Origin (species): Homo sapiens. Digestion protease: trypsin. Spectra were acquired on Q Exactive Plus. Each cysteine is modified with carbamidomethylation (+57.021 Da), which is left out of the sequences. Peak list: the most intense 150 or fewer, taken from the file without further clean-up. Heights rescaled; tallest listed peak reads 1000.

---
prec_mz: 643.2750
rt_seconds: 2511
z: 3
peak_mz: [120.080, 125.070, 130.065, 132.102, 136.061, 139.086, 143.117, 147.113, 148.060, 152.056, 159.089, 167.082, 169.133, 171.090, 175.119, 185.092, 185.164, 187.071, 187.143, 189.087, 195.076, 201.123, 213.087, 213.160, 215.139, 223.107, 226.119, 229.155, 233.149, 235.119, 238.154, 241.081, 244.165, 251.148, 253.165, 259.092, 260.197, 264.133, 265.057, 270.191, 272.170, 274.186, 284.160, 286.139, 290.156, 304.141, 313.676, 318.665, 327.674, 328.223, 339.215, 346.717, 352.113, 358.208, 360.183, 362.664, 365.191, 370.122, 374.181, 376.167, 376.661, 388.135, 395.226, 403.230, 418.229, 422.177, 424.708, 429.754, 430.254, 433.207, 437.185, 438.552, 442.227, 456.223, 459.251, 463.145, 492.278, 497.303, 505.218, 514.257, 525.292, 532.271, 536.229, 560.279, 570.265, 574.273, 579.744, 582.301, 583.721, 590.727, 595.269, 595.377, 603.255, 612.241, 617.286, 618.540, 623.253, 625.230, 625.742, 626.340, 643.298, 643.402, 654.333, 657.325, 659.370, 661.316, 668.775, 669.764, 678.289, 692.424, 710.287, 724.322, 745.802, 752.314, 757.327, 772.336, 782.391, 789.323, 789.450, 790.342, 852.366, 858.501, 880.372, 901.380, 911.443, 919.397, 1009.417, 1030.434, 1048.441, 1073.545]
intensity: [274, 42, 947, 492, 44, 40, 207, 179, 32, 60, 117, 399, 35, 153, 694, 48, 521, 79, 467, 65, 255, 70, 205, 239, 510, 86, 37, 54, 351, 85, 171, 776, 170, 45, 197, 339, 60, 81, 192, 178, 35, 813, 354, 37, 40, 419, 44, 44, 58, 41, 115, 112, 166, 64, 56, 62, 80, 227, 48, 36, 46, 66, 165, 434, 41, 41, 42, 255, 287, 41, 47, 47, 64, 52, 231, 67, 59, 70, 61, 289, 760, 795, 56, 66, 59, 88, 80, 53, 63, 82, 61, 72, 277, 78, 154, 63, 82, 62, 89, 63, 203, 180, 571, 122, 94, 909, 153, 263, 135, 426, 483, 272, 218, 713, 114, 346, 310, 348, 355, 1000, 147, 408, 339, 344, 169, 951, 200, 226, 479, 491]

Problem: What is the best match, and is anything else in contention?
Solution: LRS[+79.9663]WEQEEEEEEVR (prob. 0.99)

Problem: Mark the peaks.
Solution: y_1 = 175.119; b_2-17 = 253.165; b_2 = 270.191; y_2 = 274.186; b_5-98(2+) = 327.674; b_3-98 = 339.215; int EEE-18 = 370.122; b_5(2+) = 376.661; int EEE = 388.135; y_3 = 403.230; b_3 = 437.185; b_7-98(2+) = 456.223; y_4-18 = 514.257; b_4-98 = 525.292; y_4 = 532.271; y_9-18(2+) = 579.744; b_9-17(2+) = 625.742; b_5-98 = 654.333; y_5 = 661.316; a_5 = 724.322; b_5 = 752.314; b_6-98 = 782.391; b_6 = 880.372; y_7-18 = 901.380; b_7-98 = 911.443; y_7 = 919.397; b_7 = 1009.417; y_8-18 = 1030.434; y_8 = 1048.441

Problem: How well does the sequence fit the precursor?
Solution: The calculated value is m/z 643.2738, and the resulting error is +1.8 ppm.